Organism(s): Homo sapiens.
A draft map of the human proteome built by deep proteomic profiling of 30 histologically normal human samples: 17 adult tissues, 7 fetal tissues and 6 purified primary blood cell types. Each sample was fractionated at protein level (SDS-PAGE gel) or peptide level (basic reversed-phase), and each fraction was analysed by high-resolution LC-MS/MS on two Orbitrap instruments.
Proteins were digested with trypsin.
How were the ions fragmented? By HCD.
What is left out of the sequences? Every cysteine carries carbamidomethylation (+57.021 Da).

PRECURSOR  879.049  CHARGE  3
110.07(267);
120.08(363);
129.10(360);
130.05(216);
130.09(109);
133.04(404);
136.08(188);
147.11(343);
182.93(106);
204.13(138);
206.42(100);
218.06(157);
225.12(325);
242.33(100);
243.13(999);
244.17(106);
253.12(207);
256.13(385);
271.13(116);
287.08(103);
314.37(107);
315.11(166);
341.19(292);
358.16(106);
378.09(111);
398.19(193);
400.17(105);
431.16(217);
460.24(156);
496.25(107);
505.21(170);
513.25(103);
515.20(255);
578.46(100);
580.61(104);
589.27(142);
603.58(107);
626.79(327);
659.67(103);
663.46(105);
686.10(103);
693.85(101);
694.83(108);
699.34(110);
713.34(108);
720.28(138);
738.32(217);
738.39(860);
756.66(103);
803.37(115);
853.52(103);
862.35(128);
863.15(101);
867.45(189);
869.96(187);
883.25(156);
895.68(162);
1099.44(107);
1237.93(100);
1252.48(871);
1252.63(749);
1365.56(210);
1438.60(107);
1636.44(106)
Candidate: (+42.01)-DLCGCYSVSSVLPGCAEPWNHGK, 0.90
Mods: acetylation on the N-terminus
Calculated mass: 2634.1301 Da
Bond coverage: 6 of 22
Protein: Immunoglobulin heavy constant alpha 1 (IGHA1, P01876)
Species: Homo sapiens
Precursor neutral mass: 2634.125 Da
Stretches of unproven order: D1-L2, G4-L12, P13-N20
Fragment ions:
  110.07 immonium H
  129.10 y1-18
  130.05 a1
  130.09 y1-17
  133.04 immonium C(cam)
  136.08 immonium Y
  147.11 y1
  204.13 y2
  243.13 a2
  253.12 b2-18
  271.13 b2
  315.11 internal-PGC
  341.19 y3
  378.09 internal-CGC
  398.19 internal-PWN
  431.16 b3
  626.79 y11(2+)
  1252.48 b11-18
  1365.56 b12-18